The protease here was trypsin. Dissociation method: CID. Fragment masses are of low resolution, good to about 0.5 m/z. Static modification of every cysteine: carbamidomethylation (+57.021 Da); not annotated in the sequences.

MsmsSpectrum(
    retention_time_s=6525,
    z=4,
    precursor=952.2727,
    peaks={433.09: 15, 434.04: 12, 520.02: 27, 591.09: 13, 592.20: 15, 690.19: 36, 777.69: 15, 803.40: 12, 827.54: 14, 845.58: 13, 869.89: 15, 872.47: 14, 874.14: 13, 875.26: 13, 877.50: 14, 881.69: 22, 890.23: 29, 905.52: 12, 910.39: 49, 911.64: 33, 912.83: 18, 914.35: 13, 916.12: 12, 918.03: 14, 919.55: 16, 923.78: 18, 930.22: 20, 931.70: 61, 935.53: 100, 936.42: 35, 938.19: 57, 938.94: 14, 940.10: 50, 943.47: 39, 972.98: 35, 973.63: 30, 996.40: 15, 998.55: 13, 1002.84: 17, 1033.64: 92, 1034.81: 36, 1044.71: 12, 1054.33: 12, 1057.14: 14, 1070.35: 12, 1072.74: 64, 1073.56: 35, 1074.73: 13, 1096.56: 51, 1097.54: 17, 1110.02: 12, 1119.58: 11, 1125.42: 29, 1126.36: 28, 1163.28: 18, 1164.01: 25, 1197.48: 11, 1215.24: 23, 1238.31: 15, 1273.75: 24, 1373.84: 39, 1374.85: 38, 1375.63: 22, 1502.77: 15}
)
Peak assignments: -
Best match: unassigned
Neutral mass: 3805.062 Da